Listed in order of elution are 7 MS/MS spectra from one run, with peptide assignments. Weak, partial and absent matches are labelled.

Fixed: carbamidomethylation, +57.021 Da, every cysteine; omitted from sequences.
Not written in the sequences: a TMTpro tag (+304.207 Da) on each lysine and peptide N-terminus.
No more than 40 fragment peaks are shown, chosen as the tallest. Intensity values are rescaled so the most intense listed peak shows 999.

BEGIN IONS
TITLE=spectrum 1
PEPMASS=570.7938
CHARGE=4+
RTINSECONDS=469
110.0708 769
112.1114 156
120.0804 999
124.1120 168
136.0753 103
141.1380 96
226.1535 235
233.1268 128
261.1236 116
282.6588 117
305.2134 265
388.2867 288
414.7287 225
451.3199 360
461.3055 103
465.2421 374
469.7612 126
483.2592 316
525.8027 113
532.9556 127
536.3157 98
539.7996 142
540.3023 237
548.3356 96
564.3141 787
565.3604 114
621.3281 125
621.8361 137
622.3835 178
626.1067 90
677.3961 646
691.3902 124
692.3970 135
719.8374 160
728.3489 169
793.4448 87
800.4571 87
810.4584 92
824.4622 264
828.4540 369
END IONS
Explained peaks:
- 451.3199: y1
- 565.3604: y2
- 622.3835: y3
- 793.4448: y5
- 728.3489: y11²⁺
- 465.2421: b1
- 564.3141: b2
- 677.3961: b3
- 824.4622: b4
- 548.3356: y2-NH3
- 719.8374: y11-NH3²⁺
- 536.3157: a2
- 233.1268: int PY-CO
- 261.1236: int PY
- 120.0804: imm(F)
- 136.0753: imm(Y)
- 305.2134: intact tag
Top hit: CVLFPYGGCQGNGNK with an M+1 precursor, 99%
Calculated monoisotopic mass: 2278.1484 Da
Taxon: Homo sapiens

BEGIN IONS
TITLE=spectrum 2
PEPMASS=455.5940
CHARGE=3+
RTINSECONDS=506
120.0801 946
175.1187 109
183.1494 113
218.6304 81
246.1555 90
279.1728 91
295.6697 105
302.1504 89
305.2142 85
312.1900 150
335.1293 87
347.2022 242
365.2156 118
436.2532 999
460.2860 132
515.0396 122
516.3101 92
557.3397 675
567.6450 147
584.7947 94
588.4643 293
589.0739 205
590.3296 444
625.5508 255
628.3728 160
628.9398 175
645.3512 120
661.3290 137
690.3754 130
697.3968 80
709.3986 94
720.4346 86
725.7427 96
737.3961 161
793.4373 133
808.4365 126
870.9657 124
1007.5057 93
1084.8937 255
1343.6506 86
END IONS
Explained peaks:
- 175.1187: y1
- 246.1555: y2
- 347.2022: y3
- 460.2860: y4
- 557.3397: y5
- 279.1728: y5²⁺
- 628.3728: y6
- 436.2532: b1
- 590.3296: b3
- 737.3961: b4
- 808.4365: b5
- 709.3986: a4
- 302.1504: int PGF
- 312.1900: int PLT
- 120.0801: imm(F)
- 305.2142: intact tag
Top hit: MPGFAPLTAR, 99%
Calculated monoisotopic mass: 1363.7607 Da
Taxon: Homo sapiens

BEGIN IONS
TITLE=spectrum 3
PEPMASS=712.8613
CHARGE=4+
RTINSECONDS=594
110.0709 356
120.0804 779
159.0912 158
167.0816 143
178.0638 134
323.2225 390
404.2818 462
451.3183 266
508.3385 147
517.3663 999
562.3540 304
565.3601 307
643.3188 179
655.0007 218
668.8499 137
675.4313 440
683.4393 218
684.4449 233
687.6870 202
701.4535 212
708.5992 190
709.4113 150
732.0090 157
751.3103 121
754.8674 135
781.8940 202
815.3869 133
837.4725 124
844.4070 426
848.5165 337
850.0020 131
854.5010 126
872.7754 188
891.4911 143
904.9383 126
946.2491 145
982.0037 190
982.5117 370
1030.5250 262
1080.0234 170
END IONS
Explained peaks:
- 451.3183: y1
- 508.3385: y2
- 565.3601: y3
- 837.4725: y6
- 668.8499: y10²⁺
- 754.8674: y12²⁺
- 404.2818: b1
- 517.3663: b2
- 701.4535: b4
- 848.5165: b5
- 683.4393: b4-H2O
- 110.0709: imm(H)
- 120.0804: imm(F)
- 684.4449: b4-H2O iso1
Top hit: VIPSFMCQAGDFTNHNGTGGK with an M+2 precursor, 99%
Calculated monoisotopic mass: 2845.4137 Da
Taxon: Homo sapiens

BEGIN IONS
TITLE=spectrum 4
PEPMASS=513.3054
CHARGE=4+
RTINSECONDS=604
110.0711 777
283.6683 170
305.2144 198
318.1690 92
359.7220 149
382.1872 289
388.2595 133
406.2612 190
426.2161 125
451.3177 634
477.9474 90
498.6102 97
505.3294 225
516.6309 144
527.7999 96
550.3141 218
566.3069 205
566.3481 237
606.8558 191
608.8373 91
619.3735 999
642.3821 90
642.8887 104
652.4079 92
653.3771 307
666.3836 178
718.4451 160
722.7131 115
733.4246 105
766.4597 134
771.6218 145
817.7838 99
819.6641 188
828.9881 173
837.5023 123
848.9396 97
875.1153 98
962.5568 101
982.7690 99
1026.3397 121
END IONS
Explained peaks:
- 451.3177: y1
- 566.3481: y2
- 653.3771: y3
- 766.4597: y4
- 837.5023: y5
- 666.3836: y9²⁺
- 406.2612: b1
- 505.3294: b2
- 619.3735: b3
- 718.4451: b4
- 962.5568: b6
- 550.3141: b7²⁺
- 606.8558: b8²⁺
- 642.3821: b9²⁺
- 733.4246: b11-H2O²⁺
- 382.1872: int PFH
- 566.3069: int PFHLA
- 110.0711: imm(H)
- 305.2144: intact tag
- 642.8887: b9²⁺ iso1
Top hit: TVNVPFHLALSDK with an M+1 precursor, 99%
Calculated monoisotopic mass: 2048.1916 Da
Taxon: Homo sapiens

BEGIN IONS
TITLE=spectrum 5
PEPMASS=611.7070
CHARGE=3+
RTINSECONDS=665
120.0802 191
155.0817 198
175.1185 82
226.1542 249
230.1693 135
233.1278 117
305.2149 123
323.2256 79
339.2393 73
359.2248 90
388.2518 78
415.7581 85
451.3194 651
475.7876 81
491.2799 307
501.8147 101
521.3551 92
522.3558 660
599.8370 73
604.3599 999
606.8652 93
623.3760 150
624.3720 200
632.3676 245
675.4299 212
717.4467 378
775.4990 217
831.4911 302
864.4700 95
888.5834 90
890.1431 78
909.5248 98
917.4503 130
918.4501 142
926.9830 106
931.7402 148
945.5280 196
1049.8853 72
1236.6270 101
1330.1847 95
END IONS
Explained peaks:
- 451.3194: y1
- 522.3558: y2
- 775.4990: y5
- 388.2518: y5²⁺
- 888.5834: y6
- 501.8147: y7²⁺
- 491.2799: b2
- 604.3599: b3
- 717.4467: b4
- 831.4911: b5
- 945.5280: b6
- 606.8652: y9-NH3²⁺
- 305.2149: intact tag
Top hit: ADLINNLGT(-18.01)IAK, 85%
Calculated monoisotopic mass: 1832.1017 Da

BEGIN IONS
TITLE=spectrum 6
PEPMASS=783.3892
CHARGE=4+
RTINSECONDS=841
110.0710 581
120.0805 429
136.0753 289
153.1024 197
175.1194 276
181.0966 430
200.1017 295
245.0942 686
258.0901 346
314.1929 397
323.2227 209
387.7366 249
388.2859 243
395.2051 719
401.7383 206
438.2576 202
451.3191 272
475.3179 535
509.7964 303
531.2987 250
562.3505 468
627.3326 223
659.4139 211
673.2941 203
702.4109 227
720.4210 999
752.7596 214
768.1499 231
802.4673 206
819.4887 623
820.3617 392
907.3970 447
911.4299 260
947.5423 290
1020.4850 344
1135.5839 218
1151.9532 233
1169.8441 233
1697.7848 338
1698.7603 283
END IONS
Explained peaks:
- 175.1194: y1
- 395.2051: y3
- 673.2941: y5
- 820.3617: y6
- 907.3970: y7
- 1020.4850: y8
- 1697.7848: y14
- 475.3179: b2
- 562.3505: b3
- 720.4210: b5
- 819.4887: b6
- 947.5423: b7
- 702.4109: b5-H2O
- 200.1017: int QA
- 245.0942: int PM(+15.99)
- 258.0901: int PC
- 120.0805: imm(F)
- 136.0753: imm(Y)
Top hit: AVSTGVQAGIPM(+15.99)PCFTTALSFYDGYR with an M+1 precursor, 80%; alternatively AVSTGVQAGIP(+15.99)MPCFTTALSFYDGYR with an M+1 precursor, 5%
Positional isomers that this scan does not fully resolve.
Taxon: Homo sapiens

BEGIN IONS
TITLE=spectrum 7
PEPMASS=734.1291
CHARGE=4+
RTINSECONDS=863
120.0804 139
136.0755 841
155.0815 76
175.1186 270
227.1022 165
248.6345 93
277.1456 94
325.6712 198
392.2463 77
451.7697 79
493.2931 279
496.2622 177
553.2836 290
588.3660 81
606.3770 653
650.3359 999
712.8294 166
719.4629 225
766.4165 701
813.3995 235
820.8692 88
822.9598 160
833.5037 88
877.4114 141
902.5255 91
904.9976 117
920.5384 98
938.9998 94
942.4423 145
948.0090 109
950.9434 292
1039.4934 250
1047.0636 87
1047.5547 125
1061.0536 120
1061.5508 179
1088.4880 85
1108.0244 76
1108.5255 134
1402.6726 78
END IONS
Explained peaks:
- 175.1186: y1
- 496.2622: y4
- 248.6345: y4²⁺
- 553.2836: y5
- 277.1456: y5²⁺
- 650.3359: y6
- 325.6712: y6²⁺
- 813.3995: y7
- 942.4423: y8
- 1039.4934: y9
- 1402.6726: y12
- 820.8692: y14²⁺
- 877.4114: y15²⁺
- 950.9434: y16²⁺
- 1108.0244: y19²⁺
- 392.2463: b1
- 493.2931: b2
- 606.3770: b3
- 719.4629: b4
- 833.5037: b5
- 920.5384: b6
- 1108.5255: y10-H2O
- 588.3660: b3-H2O
- 902.5255: b6-H2O
- 155.0815: int PG
- 227.1022: int PE
- 120.0804: imm(F)
- 136.0755: imm(Y)
Top hit: STLINSLFLTDLYSPEYPGPSHR, carrying a sodium ion in place of a proton (+21.982 Da) at an undetermined site, 90%
Taxon: Homo sapiens

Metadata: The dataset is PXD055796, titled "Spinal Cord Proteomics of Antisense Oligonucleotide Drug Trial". Source organism: Homo sapiens. Conditions of this sample: run type: fraction series; material: spinal cord tissue; extract: high-pH reversed-phase peptide fraction; fraction: 24. Digestion: trypsin. How were the spectra acquired? On Orbitrap Astral, using HCD.